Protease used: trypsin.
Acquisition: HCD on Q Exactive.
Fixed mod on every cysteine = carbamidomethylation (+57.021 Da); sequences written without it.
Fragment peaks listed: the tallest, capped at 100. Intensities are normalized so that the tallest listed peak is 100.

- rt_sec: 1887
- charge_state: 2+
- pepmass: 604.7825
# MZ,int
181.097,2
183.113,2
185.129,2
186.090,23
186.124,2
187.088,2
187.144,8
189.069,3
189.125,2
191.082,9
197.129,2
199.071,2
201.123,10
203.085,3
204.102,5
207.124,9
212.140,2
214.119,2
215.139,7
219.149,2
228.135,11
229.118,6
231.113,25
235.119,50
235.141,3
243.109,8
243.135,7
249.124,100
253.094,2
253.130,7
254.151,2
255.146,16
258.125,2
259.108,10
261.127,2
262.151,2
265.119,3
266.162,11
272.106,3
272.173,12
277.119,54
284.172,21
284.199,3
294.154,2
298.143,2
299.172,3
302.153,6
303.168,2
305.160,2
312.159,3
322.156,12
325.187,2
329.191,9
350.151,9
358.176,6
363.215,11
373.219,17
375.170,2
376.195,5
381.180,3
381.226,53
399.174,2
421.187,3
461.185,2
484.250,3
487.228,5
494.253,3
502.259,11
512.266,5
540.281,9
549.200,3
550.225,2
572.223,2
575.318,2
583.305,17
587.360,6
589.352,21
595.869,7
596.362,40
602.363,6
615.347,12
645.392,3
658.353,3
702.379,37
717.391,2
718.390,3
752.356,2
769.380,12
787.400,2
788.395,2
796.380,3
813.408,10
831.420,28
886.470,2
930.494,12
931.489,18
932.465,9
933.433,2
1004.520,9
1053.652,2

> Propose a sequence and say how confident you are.
- FEYWAMPHK [0.99]

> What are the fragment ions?
| m/z | ion |
|---|---|
| 249.124 | a2 |
| 259.108 | b2-H2O |
| 266.162 | y2-H2O |
| 277.119 | b2 |
| 284.172 | y2 |
| 363.215 | y3-H2O |
| 381.226 | y3 |
| 421.187 | int. YWA |
| 494.253 | y4-H2O |
| 512.266 | y4 |
| 583.305 | y5 |
| 752.356 | y6-NH3 |
| 769.380 | y6 |
Probable second peptide in the scan: EFVESLETPR, 2+, precursor 603.80. Ions: y2 272.173, y3 373.219, y4 502.259, y5 615.347, y6 702.379, y7 831.420, y8 930.494